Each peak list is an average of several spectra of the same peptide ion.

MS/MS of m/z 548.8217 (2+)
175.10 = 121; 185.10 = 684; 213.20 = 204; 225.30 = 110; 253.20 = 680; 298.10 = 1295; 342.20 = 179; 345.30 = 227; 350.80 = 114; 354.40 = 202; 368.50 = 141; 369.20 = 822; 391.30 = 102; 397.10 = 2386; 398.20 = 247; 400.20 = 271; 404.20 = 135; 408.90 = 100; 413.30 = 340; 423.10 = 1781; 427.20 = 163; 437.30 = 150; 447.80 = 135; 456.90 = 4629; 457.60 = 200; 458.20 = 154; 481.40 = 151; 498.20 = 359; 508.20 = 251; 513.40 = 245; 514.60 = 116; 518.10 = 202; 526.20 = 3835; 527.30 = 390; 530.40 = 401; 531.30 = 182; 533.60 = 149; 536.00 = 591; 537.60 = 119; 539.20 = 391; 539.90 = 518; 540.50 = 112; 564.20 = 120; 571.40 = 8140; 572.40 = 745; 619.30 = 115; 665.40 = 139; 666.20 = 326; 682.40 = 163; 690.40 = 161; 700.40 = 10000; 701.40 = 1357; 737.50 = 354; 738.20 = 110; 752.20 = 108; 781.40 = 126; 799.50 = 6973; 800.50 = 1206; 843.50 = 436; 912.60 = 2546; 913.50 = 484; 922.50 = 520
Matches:
1. ALLVEPEGIR - 99%
Formula: C49H85N13O15; Bond coverage: 7 of 9; From protein: Ovostatin (P20740); Residues: 910-919; Organism: Gallus gallus; Order not fixed by the main ion series: P6-E7, G8-I9
Ion assignments: 700.40 y(6) | 571.40 y(5) | 799.50 y(7) | 456.90 y(8)++ | 526.20 b(5) | 912.60 y(8) | 397.10 b(4) | 701.40 y(6) iso1 | 298.10 b(3) | 800.50 y(7) iso1 | 369.20 a(4) | 572.40 y(5) iso1 | 185.10 b(2) | 922.50 b(9) | 539.90 parent-H2O++ | 913.50 y(8) iso1 | 527.30 b(5) iso1 | 400.20 y(7)++ | 508.20 b(5)-H2O | 398.20 b(4) iso1 | 513.40 y(9)++ | 345.30 y(3)

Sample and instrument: The sample was sourced from Gallus gallus. These are CID spectra. The fragment scans are low resolution (about ±0.5 m/z).